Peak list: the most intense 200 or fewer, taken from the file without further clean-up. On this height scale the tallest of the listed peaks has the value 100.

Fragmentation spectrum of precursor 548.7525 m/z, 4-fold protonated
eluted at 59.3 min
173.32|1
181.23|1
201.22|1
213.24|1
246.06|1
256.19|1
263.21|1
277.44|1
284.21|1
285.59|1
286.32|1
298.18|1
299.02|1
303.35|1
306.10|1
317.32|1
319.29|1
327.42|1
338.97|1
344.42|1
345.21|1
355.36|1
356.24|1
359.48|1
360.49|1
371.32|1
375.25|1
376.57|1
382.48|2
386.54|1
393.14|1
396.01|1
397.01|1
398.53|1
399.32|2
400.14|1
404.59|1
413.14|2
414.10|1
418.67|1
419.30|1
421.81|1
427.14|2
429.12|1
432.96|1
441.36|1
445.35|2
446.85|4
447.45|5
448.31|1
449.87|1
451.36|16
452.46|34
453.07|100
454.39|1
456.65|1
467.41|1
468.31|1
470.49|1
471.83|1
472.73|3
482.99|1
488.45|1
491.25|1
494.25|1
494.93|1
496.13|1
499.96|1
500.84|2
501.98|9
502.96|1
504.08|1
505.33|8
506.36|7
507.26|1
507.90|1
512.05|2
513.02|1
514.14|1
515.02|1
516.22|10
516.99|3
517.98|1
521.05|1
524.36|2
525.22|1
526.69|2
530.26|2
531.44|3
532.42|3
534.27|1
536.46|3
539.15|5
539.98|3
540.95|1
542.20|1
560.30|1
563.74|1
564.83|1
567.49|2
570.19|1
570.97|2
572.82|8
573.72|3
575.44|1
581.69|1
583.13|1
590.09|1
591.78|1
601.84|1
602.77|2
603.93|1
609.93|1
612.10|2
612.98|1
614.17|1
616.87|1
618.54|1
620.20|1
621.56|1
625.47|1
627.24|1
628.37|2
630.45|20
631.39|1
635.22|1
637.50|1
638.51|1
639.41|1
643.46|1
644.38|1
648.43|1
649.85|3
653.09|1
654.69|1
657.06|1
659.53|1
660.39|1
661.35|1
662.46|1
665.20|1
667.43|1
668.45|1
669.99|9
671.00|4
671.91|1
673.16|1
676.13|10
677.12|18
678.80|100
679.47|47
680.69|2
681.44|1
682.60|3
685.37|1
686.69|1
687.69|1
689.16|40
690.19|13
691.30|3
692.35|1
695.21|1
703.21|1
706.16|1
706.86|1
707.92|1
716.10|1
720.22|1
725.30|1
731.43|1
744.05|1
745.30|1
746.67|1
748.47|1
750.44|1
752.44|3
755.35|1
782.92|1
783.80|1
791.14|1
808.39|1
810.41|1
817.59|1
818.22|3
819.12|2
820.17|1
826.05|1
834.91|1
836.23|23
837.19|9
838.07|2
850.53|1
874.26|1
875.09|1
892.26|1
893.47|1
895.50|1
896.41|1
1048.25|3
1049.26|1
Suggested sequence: FPAEDEFPDLSSHNNHMAK[+6.0201]
Confidence in the match: 0.99
Calculated monoisotopic mass: 2190.9736 Da | Mass error: +3.3 ppm | Matched intensity: 52% | Cleavages seen: 7 of 18 | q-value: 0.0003 | Source protein: Creatine kinase B-type (Ckb, Q04447) | Measured neutral mass: 2190.981 Da | Order not shown by the fragments: F1-E4, D5-E6, S12-K19
Ion assignments:
| m/z | ion |
|---|---|
| 472.73 | y8++ |
| 516.22 | y9++ |
| 630.45 | y11++ |
| 678.80 | y12++ |
| 453.07 | y12+++ |
| 752.44 | y13++ |
| 501.98 | y13+++ |
| 445.35 | b4 |
| 689.16 | b6 |
| 836.23 | b7 |
| 1048.25 | b9 |
| 669.99 | y12-H2O++ |
| 690.19 | b6 13C |
| 837.19 | b7 13C |
| 1049.26 | b9 13C |

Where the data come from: Sample origin: Mus musculus. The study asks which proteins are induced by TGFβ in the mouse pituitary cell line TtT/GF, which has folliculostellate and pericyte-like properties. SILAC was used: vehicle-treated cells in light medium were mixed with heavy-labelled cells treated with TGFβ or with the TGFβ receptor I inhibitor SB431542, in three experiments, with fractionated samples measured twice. Recorded for this sample: strain: TtT/GF; material: cultured cells; silac mix: vehicle (light) and SB431542 TGFβ receptor I inhibitor (heavy); fraction: fraction 5. The proteins underwent trypsin digestion. Spectra were acquired on LTQ Orbitrap. Expect fragment mass errors of up to 0.5 m/z.